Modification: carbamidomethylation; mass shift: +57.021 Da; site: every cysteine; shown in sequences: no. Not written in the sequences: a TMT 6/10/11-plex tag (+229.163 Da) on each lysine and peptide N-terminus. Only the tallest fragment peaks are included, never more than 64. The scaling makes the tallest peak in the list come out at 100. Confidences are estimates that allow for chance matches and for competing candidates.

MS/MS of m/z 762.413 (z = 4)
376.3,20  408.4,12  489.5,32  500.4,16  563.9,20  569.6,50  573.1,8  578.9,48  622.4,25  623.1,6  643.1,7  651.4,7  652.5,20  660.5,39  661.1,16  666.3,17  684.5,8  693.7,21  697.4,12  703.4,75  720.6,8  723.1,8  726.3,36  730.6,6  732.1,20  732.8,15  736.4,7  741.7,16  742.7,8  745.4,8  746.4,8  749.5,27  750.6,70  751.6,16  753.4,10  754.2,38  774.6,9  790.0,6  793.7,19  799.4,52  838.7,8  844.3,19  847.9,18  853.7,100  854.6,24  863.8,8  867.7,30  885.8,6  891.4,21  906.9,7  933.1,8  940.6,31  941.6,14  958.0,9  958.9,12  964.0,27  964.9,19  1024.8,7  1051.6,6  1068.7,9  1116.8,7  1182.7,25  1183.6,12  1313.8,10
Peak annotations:
y1 +K: 376.3
y2 +L: 489.5
y3 +Y: 652.5
y6 +SSN: 940.6
y7 +Q: 1068.7
y8 +N: 1182.7
y9 +M: 1313.8
y10^2 +H: 726.3
y11^2 +P: 774.6
y15^3: 651.4
y16^2 +P: 1024.8
y18^2 +PS: 1116.8
y20^3 +EK: 906.9
b3^2 +VEK: 408.4
b5^2 +PS: 500.4
b8^2 +PST: 643.1
b9^2 +T: 693.7
b10^2 +N: 750.6
b12^2 +PH: 867.7
b12^3: 578.9
b14^3 +MN: 660.5
b15^3 +Q: 703.4
b16^3 +S: 732.1
b20^3: 891.4
y4-NH3: 749.5
y7-NH3: 1051.6
b10-H2O^2: 741.7
b11-H2O^2: 790.0
b13^3 or y14^3: 622.4
b11^2 or b18^3: 799.4
y5 or b19^3: 853.7
y6 13C: 941.6
y8 13C: 1183.6
ID: VEKPSPSTTNPHMNQSSNYLK (confidence 0.99)
Mods: only the fixed ones
Calculated monoisotopic mass: 3045.6162 Da
Explained intensity: 65%
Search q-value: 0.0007
Protein: Ligand-dependent nuclear receptor-interacting factor 1 (LRIF1, Q5T3J3)
Position in protein: 447-467
Taxon: Homo sapiens
Measured neutral mass: 3045.623 Da
Residues the ladder does not order: E2-K3, P4-S5, S7-T8, S17-N18

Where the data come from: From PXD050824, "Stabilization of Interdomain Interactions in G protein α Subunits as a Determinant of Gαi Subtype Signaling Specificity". Sample origin: Homo sapiens. Protease for the digest: trypsin. Fragment spectra were generated by CID and measured on Orbitrap Fusion. Fragments were measured at unit resolution, so match them within 0.5 m/z.